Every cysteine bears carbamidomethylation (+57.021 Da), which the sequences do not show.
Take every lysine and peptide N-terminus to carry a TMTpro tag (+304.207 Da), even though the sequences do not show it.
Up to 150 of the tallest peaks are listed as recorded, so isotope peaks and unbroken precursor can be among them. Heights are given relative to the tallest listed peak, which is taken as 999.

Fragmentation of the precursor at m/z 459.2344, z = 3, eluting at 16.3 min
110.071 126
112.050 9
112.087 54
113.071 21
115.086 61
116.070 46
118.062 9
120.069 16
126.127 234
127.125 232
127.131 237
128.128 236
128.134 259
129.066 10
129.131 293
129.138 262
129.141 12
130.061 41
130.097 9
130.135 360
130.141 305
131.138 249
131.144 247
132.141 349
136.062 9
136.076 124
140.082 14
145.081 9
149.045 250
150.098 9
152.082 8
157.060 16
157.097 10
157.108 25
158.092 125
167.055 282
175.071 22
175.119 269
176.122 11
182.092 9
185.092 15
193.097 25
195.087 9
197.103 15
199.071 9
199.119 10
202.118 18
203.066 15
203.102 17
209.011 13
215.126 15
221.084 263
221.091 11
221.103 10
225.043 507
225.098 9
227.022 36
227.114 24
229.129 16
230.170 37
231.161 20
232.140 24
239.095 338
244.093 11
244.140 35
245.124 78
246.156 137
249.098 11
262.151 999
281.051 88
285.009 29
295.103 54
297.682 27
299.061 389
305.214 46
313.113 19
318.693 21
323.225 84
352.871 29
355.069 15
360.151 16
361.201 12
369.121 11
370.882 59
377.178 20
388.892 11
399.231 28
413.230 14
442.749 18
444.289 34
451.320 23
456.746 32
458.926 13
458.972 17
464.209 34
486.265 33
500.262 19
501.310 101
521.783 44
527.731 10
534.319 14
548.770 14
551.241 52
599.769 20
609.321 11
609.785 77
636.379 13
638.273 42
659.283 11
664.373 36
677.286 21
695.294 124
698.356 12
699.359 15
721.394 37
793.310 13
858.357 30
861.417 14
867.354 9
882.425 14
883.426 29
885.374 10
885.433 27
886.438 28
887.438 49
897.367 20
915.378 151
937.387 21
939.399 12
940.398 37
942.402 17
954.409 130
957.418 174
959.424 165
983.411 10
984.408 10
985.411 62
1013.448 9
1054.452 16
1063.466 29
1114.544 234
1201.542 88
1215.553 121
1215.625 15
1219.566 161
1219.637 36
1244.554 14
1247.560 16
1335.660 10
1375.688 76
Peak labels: 112.087 R-NH3 immonium, 126.127 reporter ion, 127.125 reporter ion, 127.131 reporter ion, 128.128 reporter ion, 128.134 reporter ion, 129.131 reporter ion, 129.138 reporter ion, 129.141 reporter ion, 130.135 reporter ion, 130.141 reporter ion, 131.138 reporter ion, 131.144 reporter ion, 132.141 reporter ion, 136.076 Y immonium, 157.108 y1-H2O, 158.092 y1-NH3, 175.119 y1, 176.122 y1 13C, 231.161 b1++, 244.140 y2-H2O, 245.124 y2-NH3, 262.151 y2, 305.214 intact tag, 360.151 y3-NH3, 361.201 b4-NH3++, 377.178 y3, 413.230 b5++, 456.746 b6++, 464.209 y4, 500.262 b7++, 501.310 b2-NH3, 548.770 b8-H2O++, 551.241 y5, 638.273 y6, 664.373 b3-NH3, 677.286 y7-H2O, 695.294 y7, 721.394 b4-NH3, 858.357 y8, 897.367 y9-H2O, 915.378 y9, 1114.544 b8, 1375.688 p
Peptide matches:
- RGYGSSSDSR	0.99
Elemental formula: C49[13C]7H91N17[15N]2O21 | Theoretical neutral mass: 1374.6812 Da | Precursor mass error: +0.1 ppm | Explained intensity: 54% | Backbone bonds with an ion: 9 of 9 | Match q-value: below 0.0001 | Source protein: Selenoprotein K (Selenok, Q9JLJ1) | Position in protein: 50-59 | Order not fixed by the main ion series: none

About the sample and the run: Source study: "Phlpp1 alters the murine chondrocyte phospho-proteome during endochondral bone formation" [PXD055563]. The material is from Mus musculus. The sample: material: chondrocytes; extract: total protein (unenriched); fraction: 06. The proteins had been digested by trypsin. Note that the instrument was Orbitrap Fusion Lumos.